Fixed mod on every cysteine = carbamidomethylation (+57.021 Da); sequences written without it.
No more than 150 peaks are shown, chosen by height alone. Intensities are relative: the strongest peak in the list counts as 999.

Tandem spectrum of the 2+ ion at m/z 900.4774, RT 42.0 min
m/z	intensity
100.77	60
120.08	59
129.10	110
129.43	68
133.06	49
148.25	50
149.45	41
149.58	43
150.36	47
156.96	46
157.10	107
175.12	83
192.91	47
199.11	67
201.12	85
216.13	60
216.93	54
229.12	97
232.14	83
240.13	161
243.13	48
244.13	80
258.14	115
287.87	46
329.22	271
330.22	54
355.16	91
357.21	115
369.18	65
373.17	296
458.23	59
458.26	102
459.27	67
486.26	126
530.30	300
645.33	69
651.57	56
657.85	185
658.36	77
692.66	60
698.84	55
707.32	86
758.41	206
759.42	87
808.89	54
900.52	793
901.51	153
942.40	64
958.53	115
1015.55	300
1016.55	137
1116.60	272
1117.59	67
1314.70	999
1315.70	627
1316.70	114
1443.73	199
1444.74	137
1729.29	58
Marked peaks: 129.10 -> int GV-CO | 157.10 -> int GV | 175.12 -> y1 | 199.11 -> int PT | 201.12 -> b2 | 229.12 -> int VE | 240.13 -> b3-H2O | 244.13 -> int SGV | 258.14 -> b3 | 329.22 -> a4 | 330.22 -> a4 isotope | 357.21 -> b4 | 373.17 -> int SGVE | 458.23 -> int PTTGT | 458.26 -> a5 | 459.27 -> a5 isotope | 486.26 -> b5 | 530.30 -> y5 | 645.33 -> y6 | 657.85 -> y13++ | 658.36 -> y13++ isotope | 758.41 -> y7 | 759.42 -> y7 isotope | 958.53 -> y9 | 1015.55 -> y10 | 1016.55 -> y10 isotope | 1116.60 -> y11 | 1314.70 -> y13 | 1315.70 -> y13 isotope | 1316.70 -> y13 2nd isotope | 1443.73 -> y14 | 1444.74 -> y14 isotope
Sequence: ISGVEPTTGTVLDAGVQR
Assignment confidence: almost certain, 99%
PTMs: none | Chemical formula: C76H130N22O28 | Calculated monoisotopic mass: 1798.9425 Da | Precursor mass error: -1.2 ppm | Bond coverage: 11 of 17 | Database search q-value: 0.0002 | From protein: Probable conserved Mce associated protein (Rv0177, O07421) | Protein's organism: Mycobacterium tuberculosis | Residues the ladder does not order: I1-S2, P6-T7, T10-V11, A14-Q17

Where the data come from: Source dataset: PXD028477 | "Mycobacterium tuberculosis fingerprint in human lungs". The study covers Homo sapiens and Mycobacterium tuberculosis H37Rv. Recorded for this sample: material: exhaled breath condensate; extract: total protein, trypsin digest. The digesting enzyme was trypsin. Instrument of acquisition: Q Exactive HF-X.